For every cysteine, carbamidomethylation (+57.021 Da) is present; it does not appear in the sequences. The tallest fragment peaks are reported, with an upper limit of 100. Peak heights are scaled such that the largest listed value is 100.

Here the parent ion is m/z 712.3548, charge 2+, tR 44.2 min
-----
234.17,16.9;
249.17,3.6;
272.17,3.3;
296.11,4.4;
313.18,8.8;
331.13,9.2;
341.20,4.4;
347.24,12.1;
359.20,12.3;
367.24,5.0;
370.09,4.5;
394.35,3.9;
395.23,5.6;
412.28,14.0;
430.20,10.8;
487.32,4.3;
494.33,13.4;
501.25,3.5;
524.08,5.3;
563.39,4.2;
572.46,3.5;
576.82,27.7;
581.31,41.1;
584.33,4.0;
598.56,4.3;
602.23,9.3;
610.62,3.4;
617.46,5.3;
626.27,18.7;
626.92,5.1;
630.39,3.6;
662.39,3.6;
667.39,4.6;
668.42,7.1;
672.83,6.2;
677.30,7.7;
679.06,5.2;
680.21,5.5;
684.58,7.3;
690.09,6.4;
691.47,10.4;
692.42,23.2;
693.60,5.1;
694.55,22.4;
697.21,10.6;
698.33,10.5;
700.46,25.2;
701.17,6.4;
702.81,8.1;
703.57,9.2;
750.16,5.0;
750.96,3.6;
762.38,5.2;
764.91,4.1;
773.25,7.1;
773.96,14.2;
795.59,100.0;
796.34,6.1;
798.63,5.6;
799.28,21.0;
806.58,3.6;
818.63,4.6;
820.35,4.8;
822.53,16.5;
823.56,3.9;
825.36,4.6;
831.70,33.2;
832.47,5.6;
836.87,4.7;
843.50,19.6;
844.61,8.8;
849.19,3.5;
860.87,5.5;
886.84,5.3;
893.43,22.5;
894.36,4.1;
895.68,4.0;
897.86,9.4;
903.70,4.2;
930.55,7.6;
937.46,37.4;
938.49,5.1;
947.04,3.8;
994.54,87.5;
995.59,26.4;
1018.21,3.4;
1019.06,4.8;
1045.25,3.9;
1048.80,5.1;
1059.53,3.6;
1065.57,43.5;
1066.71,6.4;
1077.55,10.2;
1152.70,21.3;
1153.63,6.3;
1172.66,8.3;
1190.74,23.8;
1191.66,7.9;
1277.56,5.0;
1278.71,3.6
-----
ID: GDVSAGDIQSFISK
Match probability: 0.99
Other contenders: none
PTMs: none
Precursor error: -2.8 ppm
Intensity explained: 53%
Bond coverage: 11 of 13
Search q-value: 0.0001
Organism: Trypanosoma brucei
Order not shown by the fragments: G1-D2, I8-Q9
Fragment assignments: [(234.17, "y2"), (347.24, "y3"), (494.33, "y4"), (581.31, "y5"), (822.53, "y7"), (937.46, "y8"), (994.54, "y9"), (1065.57, "y10"), (1152.70, "y11"), (576.82, "y11++"), (626.27, "y12++"), (272.17, "b3"), (359.20, "b4"), (430.20, "b5"), (487.32, "b6"), (602.23, "b7"), (843.50, "b9"), (930.55, "b10"), (1077.55, "b11"), (1190.74, "b12"), (1277.56, "b13"), (563.39, "y5-H2O"), (691.47, "y6-H2O"), (692.42, "y6-NH3"), (341.20, "b4-H2O"), (584.33, "b7-H2O"), (825.36, "b9-H2O"), (1059.53, "b11-H2O"), (1172.66, "b12-H2O"), (331.13, "a4"), (703.57, "precursor-H2O++"), (693.60, "y6-NH3 isotope"), (823.56, "y7 isotope"), (844.61, "b9 isotope"), (938.49, "y8 isotope"), (995.59, "y9 isotope"), (1066.71, "y10 isotope"), (1153.63, "y11 isotope"), (1191.66, "b12 isotope"), (1278.71, "b13 isotope")]

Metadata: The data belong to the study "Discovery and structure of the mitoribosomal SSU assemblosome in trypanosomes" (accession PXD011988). Sample organism: Trypanosoma brucei brucei TREU927. The sample: strain: TREU927; material: affinity-purified mitoribosomal small subunit assembly intermediate. The digesting enzyme was trypsin. The spectra were recorded on LTQ Orbitrap Elite. The fragment scans are low resolution (about ±0.5 m/z).